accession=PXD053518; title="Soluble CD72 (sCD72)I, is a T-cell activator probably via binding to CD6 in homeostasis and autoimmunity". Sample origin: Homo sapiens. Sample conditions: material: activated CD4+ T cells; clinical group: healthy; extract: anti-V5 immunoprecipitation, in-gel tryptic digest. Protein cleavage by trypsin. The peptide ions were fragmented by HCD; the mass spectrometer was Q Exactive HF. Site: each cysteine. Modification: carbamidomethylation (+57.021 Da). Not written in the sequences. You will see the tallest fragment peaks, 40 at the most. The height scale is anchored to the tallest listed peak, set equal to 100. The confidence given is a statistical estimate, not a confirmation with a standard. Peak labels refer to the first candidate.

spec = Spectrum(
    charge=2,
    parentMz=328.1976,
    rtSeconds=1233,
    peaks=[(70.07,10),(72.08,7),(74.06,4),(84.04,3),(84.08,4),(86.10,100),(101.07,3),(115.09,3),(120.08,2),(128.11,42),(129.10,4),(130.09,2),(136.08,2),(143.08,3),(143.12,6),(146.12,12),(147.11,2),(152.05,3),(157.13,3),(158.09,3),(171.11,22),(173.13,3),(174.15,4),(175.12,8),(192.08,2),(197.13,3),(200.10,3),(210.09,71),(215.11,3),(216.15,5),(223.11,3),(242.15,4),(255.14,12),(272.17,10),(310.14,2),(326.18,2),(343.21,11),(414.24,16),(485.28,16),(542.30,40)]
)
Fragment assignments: 175.12 is y_1+ +R, 272.17 is y_2+ +P, 343.21 is y_3+ +A, 414.24 is y_4+ +A, 485.28 is y_5+ +A, 542.30 is y_6+ +G, 171.11 is b_2+ +LG, 242.15 is b_3+ +A, 158.09 is y_1-NH3+, 255.14 is y_2-NH3+, 326.18 is y_3-NH3+, 143.12 is a_2+, 115.09 is internal AA-CO, 143.08 is internal AA, 200.10 is internal GAA, 70.07 is immonium P, 86.10 is immonium L/I
Matches:
* LGAAAPR 0.99
Modifications: none
Molecular formula: C28H50N10O8
Species: Homo sapiens
Measured neutral mass: 654.381 Da